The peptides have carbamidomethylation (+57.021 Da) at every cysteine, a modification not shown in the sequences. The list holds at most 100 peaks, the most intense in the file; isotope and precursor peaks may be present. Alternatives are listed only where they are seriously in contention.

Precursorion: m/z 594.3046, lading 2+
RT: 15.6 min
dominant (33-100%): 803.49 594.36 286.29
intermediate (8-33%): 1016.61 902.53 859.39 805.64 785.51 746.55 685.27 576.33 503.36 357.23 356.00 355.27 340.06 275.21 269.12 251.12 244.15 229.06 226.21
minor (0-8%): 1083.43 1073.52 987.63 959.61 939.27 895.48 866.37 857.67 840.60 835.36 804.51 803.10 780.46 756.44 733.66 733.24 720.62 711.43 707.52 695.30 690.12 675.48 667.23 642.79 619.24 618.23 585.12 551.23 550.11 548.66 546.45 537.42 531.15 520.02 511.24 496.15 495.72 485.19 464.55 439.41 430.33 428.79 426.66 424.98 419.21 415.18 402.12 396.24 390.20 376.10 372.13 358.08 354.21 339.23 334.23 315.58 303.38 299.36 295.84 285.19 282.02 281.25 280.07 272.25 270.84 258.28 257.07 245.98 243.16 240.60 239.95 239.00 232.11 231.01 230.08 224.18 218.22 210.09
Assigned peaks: 803.49 y8; 286.29 b4; 357.23 a5; 275.21 y2; 902.53 y9; 1016.61 y11; 785.51 y8-H2O; 229.06 b3; 503.36 y4; 685.27 b9; 269.12 b4-NH3; 746.55 y7; 804.51 y8 isotope; 959.61 y10; 390.20 y3; 780.46 b10-H2O; 1073.52 y12; 895.48 b11-H2O
Candidate peptides: {"NGGGVGGGELDKK": "near certain"}
Mods: none; Elemental formula: C48H82N16O19; Calculated mass: 1186.5942 Da; Error: +0.4 ppm; Source protein: Zinc finger protein 703 (ZNF703, Q9H7S9); Measured neutral mass: 1186.595 Da

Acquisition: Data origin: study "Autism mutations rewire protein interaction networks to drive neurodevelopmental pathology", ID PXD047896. Sample species: Homo sapiens. Enzyme: trypsin. The data were collected using HCD fragmentation. Fragment m/z values are accurate only to about 0.5.